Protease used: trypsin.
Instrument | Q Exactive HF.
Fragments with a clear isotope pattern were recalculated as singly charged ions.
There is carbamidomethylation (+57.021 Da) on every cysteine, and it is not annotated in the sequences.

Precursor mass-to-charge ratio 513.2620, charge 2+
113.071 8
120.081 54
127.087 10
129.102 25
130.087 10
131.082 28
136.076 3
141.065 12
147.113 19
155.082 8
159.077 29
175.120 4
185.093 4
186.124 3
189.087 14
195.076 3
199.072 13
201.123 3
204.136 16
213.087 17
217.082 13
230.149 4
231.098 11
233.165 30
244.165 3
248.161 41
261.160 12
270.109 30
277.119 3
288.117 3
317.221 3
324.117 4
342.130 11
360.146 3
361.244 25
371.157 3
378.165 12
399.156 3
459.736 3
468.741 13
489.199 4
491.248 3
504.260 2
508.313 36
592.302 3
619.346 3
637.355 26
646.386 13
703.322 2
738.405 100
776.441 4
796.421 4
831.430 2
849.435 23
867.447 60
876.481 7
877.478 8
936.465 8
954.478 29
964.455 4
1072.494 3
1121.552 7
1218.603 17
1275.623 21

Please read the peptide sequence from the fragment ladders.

The neutral mass of the precursor (m/z 513.2620, 2+) is 1024.509 Da.

y ladder, read from the C-terminal end, beginning with water plus a proton (19.018):
y1 147.113: +128.095 = K
y2 248.161: +101.048 = T
y3 361.244: +113.083 = L/I
y4 508.313: +147.069 = F
y5 637.355: +129.042 = E
y6 738.405: +101.050 = T
y7 867.447: +129.042 = E
y8 954.478: +87.031 = S
Last y -> MH+ (whole peptide): 71.04 = A

b ions: N-terminus first, starting mass one proton (1.007):
b2 159.077: +158.070 = possibly A + S, or G + T
b3 288.117: +129.040 = E

Calculated mass 1024.508 Da; matched peptide ASETEFLTK. The ladders do not distinguish L from I.

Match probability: 99%
Peak labels: 147.113 y1; 248.161 y2; 361.244 y3; 508.313 y4; 637.355 y5; 738.405 y6; 867.447 y7; 954.478 y8; 159.077 b2; 288.117 b3; 129.102 y1-H2O; 130.087 y1-NH3; 230.149 y2-H2O; 619.346 y5-H2O; 849.435 y7-H2O; 936.465 y8-H2O; 468.741 y8-H2O++; 141.065 b2-H2O; 270.109 b3-H2O; 371.157 b4-H2O; 131.082 a2; 504.260 precursor-H2O++; 189.087 int SE-CO; 199.072 int SE-H2O; 213.087 int ET-H2O; 217.082 int SE; 231.098 int ET; 233.165 int FL-CO; 261.160 int FL; 277.119 int EF; 378.165 int TEF; 491.248 int TEFL; 120.081 immonium F